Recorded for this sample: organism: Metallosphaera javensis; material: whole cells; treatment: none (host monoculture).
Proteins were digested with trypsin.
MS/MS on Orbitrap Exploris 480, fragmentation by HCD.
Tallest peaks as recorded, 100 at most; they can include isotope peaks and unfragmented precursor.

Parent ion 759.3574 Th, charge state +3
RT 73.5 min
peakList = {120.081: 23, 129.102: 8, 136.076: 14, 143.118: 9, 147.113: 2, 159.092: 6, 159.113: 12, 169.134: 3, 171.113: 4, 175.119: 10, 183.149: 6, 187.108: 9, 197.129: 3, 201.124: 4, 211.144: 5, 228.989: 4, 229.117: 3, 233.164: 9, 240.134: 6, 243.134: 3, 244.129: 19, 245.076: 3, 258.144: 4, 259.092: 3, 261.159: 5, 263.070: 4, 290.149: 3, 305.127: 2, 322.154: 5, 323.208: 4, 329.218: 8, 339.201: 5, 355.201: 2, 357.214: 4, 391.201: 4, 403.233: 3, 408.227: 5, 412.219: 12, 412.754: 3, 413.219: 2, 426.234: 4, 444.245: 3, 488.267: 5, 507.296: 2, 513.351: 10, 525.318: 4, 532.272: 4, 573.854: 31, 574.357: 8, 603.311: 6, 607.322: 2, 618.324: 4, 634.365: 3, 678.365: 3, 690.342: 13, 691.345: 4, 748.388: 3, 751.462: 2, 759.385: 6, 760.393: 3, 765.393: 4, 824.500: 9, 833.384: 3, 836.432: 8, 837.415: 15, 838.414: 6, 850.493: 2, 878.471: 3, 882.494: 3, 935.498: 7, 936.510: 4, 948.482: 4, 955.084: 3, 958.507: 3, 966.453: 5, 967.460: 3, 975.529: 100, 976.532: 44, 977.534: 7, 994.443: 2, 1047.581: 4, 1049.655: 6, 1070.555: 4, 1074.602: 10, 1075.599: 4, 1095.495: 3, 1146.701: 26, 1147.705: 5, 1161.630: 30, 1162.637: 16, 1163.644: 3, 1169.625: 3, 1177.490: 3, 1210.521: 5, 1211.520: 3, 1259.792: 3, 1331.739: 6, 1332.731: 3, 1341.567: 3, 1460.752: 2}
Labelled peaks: 175.119 y1 +R | 290.149 y2 +D | 403.233 y3 +L | 532.272 y4 +E | 603.311 y5 +A | 690.342 y6 +S | 837.415 y7 +F | 966.453 y8 +E | 1095.495 y9 +E | 1210.521 y10 +D | 1341.567 y11 +M | 618.324 b5 | 765.393 b6 +F | 836.432 b7 +A | 935.498 b8 +V | 120.081 imm F | 691.345 y6 M+1 | 838.414 y7 M+1 | 967.460 y8 M+1 | 1211.520 y10 M+1
Candidates:
* KFNEVFAVMDEEFSAELDR (confidence 99%)
Mods: none | Chemical formula: C101H150N24O34S | Calculated mass: 2275.0467 Da | Cleavages seen: 14 of 18 | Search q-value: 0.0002 | Observed mass: 2275.050 Da | Stretches of unproven order: K1-V5